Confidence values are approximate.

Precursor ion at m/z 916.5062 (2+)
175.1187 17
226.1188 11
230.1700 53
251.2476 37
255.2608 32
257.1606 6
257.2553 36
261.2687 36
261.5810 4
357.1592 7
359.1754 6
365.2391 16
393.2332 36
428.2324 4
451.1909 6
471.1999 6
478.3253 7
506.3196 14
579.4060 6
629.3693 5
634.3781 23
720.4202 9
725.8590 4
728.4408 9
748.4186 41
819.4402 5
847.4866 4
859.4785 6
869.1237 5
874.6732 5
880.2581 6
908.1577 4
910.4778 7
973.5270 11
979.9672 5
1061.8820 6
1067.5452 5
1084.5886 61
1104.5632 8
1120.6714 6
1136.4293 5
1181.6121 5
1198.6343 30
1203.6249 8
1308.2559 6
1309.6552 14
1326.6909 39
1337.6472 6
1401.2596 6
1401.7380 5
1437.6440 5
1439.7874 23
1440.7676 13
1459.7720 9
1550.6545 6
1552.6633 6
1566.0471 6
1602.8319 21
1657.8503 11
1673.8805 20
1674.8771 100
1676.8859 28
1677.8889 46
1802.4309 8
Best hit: [TMT6plex]-YIQNPQMVQQVVR
Probability correct: 99%
Alternatives: -
Calculated mass: 1830.9977 Da
Precursor error: +0.1 ppm
Explained intensity: 47%
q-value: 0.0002
Protein match: Uncharacterized protein (MGAL_10B016697, A0A8B6FPE6)
Protein positions: 185-197
Observed mass: 1830.998 Da
Peak labels: 175.1187 (y1+) | 230.1700 (intact tag) | 257.1606 (y2-NH3+) | 357.1592 (internal PQM) | 359.1754 (internal QMV) | 365.2391 (a1+) | 393.2332 (b1+) | 471.1999 (internal NPQM) | 478.3253 (a2+) | 506.3196 (b2+) | 629.3693 (y5+) | 634.3781 (b3+) | 720.4202 (a4+) | 728.4408 (y6+) | 748.4186 (b4+) | 859.4785 (y7+) | 973.5270 (b6+) | 1084.5886 (y9+) | 1104.5632 (b7+) | 1181.6121 (y10-NH3+) | 1198.6343 (y10+) | 1203.6249 (b8+) | 1309.6552 (y11-NH3+) | 1326.6909 (y11+) | 1439.7874 (y12+) | 1459.7720 (b10+)

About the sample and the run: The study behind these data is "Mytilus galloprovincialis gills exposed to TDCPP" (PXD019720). The sample comes from Mytilus galloprovincialis. The sample: run type: fraction series; material: gills; mixed conditions: control, solvent control (acetone) and TDCPP 10 µg/L at 7 and 28 days; extract: high pH reversed-phase peptide fraction; fraction: fraction 6. Protease used: trypsin. Acquired on LTQ Orbitrap Elite.